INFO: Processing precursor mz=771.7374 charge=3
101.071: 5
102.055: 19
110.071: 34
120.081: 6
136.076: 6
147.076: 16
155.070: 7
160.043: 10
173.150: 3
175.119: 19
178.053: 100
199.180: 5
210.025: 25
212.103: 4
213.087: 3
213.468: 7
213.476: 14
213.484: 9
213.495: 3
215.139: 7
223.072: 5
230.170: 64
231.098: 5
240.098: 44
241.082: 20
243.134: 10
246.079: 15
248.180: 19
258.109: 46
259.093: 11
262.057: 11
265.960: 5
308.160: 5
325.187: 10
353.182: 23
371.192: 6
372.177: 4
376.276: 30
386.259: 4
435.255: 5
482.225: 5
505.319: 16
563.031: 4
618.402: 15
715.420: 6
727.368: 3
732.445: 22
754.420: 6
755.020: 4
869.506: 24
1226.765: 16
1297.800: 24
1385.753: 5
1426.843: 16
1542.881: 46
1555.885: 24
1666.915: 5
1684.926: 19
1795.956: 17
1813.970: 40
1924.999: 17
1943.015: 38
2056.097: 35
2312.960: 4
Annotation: {"376.28": "y1", "505.32": "y2", "618.40": "y3", "732.45": "y4", "869.51": "y5", "435.26": "y5 2+", "1226.77": "y6", "1297.80": "y7", "1426.84": "y8", "1555.89": "y9", "1684.93": "y10", "1813.97": "y11", "1943.02": "y12", "2056.10": "y13", "258.11": "b2", "371.19": "b3", "715.42": "y4-NH3", "1666.92": "y10-H2O", "1795.96": "y11-H2O", "1925.00": "y12-H2O", "240.10": "b2-H2O", "241.08": "b2-NH3", "353.18": "b3-H2O", "482.23": "b4-H2O", "102.06": "a1", "215.14": "int LE-CO", "231.10": "int EE-CO", "243.13": "int LE", "259.09": "int EE", "372.18": "int LEE", "101.07": "imm Q", "110.07": "imm H", "230.17": "tag ion"}
Peptide candidates:
1) EQLEEEEEAK[TMT6plex]HNLEK[TMT6plex], 0.99
Modifications: a TMT 6/10/11-plex tag on K10 and a TMT 6/10/11-plex tag on K15; Molecular formula: C93[13C]8H163N23[15N]2O36; Calculated mass: 2312.1902 Da; Mass error: +0.1 ppm; Backbone bonds with an ion: 13 of 14; Protein: Myosin-9 (MYH9, P35579); Taxon: Homo sapiens; Observed mass: 2312.190 Da

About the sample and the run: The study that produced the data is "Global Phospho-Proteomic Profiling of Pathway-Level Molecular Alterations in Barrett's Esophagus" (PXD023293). Species of origin: Homo sapiens. Conditions of this sample: material: esophageal biopsy; multiplexed: Barrett's esophagus, paired adjacent normal and non-Barrett's control biopsies. Digestion enzyme: trypsin. Acquired on Q Exactive HF-X. Processing: isotope clusters collapsed and converted to charge 1; other peaks left as measured.